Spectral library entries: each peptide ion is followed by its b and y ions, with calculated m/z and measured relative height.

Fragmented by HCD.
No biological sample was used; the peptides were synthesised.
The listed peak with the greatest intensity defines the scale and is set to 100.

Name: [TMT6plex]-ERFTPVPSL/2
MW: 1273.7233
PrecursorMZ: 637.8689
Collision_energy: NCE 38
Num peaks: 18
132.102 2 y1
219.134 25 y2
316.187 100 y3
359.213 3 b1
382.219 13 b4++
415.255 1 y4
430.745 15 b5++
458.766 1 y8++
480.279 59 b6++
512.308 1 y5
515.314 7 b2
528.806 18 b7++
572.322 17 b8++
662.382 2 b3
763.430 6 b4
860.483 4 b5
916.525 2 y8
959.551 36 b6

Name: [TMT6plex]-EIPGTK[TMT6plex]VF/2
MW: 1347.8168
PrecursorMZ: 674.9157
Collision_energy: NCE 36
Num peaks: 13
166.086 1 y1
359.213 91 b1
439.271 3 y6++
472.297 56 b2
542.842 16 b6++
569.350 4 b3
592.376 9 b7++
622.413 8 y3
626.371 4 b4
727.419 4 b5
780.482 10 y5
877.534 100 y6
990.619 16 y7

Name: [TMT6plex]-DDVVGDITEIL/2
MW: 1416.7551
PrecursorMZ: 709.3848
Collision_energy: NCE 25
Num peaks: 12
132.102 6 y1
245.186 46 y2
374.229 2 y3
460.224 4 b2
475.276 4 y4
559.292 21 b3
658.361 42 b4
715.382 8 b5
830.409 87 b6
943.493 54 b7
1044.541 19 b8
1173.584 100 b9

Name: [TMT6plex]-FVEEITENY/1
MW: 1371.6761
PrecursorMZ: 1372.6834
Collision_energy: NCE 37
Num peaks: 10
182.081 1 y1
296.124 1 y2
377.239 57 b1
476.307 29 b2
605.350 62 b3
734.392 100 b4
847.476 23 b5
948.524 11 b6
1077.567 5 b7
1191.609 2 b8

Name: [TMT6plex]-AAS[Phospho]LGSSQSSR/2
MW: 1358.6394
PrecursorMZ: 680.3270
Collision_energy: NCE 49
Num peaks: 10
175.119 100 y1
262.151 22 y2
301.207 91 b1
349.183 18 y3
372.244 43 b2
477.242 8 y4
564.274 7 y5
651.306 9 y6
708.327 8 y7
821.411 8 y8

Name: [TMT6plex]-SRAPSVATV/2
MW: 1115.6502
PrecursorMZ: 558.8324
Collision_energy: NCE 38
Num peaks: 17
118.086 13 y1
219.134 74 y2
290.171 5 y3
317.202 2 b1
321.200 3 b4++
364.716 32 b5++
414.250 48 b6++
449.769 100 b7++
473.303 11 b2
500.293 78 b8++
544.340 11 b3
573.324 5 y6
644.361 2 y7
728.425 7 b5
827.494 17 b6
898.531 21 b7
999.578 4 b8